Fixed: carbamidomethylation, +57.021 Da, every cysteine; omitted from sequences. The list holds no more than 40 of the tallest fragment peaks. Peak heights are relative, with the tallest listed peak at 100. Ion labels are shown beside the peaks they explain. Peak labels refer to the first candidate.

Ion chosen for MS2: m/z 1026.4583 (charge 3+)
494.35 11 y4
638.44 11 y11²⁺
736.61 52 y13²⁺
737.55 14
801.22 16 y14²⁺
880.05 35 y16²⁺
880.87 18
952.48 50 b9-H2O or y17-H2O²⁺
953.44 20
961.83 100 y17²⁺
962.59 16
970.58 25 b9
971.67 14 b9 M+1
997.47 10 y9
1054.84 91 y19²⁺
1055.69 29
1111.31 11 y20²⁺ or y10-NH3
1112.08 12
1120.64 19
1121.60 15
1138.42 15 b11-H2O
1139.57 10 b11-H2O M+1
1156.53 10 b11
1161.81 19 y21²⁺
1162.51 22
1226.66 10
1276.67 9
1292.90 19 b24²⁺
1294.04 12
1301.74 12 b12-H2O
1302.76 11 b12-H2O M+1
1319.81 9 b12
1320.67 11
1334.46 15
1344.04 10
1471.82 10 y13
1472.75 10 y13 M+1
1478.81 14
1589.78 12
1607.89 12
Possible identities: {"GYTAYAETISVYGTEPVFMDGDDTPYSK": "good, 90%"}
Mods: none; Chemical formula: C138H197N29O49S; Precursor mass error: -0.2 ppm; Share of listed intensity explained: 67%; Bond coverage: 9 of 27; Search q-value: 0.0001; Source protein: Propanediol dehydratase (pduC, A0AAC9QSZ4); Location: 215-242; Organism: Eubacterium limosum

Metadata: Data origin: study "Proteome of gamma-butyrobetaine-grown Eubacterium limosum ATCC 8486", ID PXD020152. Species: Eubacterium limosum. Cells lysed (RIPA, urea/thiourea), TCA precipitated, reduced, alkylated, trypsin digested; online 2D LC (high-pH C18 in 8 fractions, then low-pH C18) on Orbitrap Fusion, data-dependent MS/MS. Cleavage enzyme: trypsin. What were the spectra measured on? Orbitrap Fusion. Expect fragment mass errors of up to 0.5 m/z.